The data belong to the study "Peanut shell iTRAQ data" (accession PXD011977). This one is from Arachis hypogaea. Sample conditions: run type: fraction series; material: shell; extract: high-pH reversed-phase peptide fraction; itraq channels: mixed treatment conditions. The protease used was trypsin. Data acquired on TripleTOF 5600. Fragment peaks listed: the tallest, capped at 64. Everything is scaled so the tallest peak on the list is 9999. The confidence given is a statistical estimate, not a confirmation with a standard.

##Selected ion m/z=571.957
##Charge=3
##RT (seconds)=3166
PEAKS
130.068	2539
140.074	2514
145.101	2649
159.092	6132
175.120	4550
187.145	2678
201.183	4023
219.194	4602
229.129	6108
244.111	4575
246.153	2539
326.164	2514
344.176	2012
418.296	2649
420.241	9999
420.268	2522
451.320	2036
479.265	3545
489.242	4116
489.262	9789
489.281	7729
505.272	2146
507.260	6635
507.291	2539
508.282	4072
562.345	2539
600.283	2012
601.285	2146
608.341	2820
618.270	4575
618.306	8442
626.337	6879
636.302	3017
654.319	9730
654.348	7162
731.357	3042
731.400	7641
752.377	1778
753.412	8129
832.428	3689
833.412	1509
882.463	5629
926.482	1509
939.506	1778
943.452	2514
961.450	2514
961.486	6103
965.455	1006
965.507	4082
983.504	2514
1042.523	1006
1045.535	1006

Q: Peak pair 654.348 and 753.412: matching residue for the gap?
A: Spacing 99.064 -> valine (V), residue mass 99.068.

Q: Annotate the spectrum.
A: 175.12 [y1 +R], 246.15 [y2 +A], 489.26 [y4 +GW], 618.31 [y5 +E], 832.43 [y7 +TL], 961.49 [y8 +E], 420.24 [b1 +[iTRAQ8plex]-D], 654.35 [b3 +SF], 753.41 [b4 +V], 882.46 [b5 +E], 983.50 [b6 +T], 229.13 [y2-17], 600.28 [y5-18], 943.45 [y8-18], 1042.52 [y9-18], 965.51 [b6-18], 626.34 [a3], 244.11 [internal GW], 159.09 [Imm-W]

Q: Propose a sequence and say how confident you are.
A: {"[iTRAQ8plex]-DSFVETLEGWAR": "near certain"}